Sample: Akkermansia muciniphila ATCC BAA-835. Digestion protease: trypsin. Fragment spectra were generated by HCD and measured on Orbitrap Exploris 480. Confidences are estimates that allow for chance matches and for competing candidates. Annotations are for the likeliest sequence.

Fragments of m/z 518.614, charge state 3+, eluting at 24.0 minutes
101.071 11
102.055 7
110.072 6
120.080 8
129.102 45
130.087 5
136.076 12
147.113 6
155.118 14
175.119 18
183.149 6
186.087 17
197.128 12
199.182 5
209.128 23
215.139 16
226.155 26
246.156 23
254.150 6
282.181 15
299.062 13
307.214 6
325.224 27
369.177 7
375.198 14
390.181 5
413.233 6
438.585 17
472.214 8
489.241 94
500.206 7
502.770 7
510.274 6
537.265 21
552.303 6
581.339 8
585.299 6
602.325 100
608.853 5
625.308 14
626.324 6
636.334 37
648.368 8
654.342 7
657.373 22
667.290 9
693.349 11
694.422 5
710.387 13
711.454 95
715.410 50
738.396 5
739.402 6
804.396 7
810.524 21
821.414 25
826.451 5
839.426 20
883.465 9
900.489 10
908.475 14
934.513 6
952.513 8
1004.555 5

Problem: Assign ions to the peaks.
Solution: y1 = 175.119, y2 = 246.156, y3 = 375.198, y4 = 489.241, y5 = 602.325, y6 = 715.410, y8 = 900.489, y12^2+ = 648.368, b6 = 654.342, b8 = 839.426, b9 = 952.513, y4-NH3 = 472.214, y5-NH3 = 585.299, y7-H2O^2+ = 413.233, y8-NH3 = 883.465, b3-H2O = 369.177, b5-H2O = 537.265, b6-H2O = 636.334, b7-H2O = 693.349, b8-H2O = 821.414, a1 = 102.055, int(GQ) = 186.087, int(KP) = 226.155, Imm-Q = 101.071

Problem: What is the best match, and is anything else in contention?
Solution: EEKPAVGQLLNEAR
Certainty: secure, 99%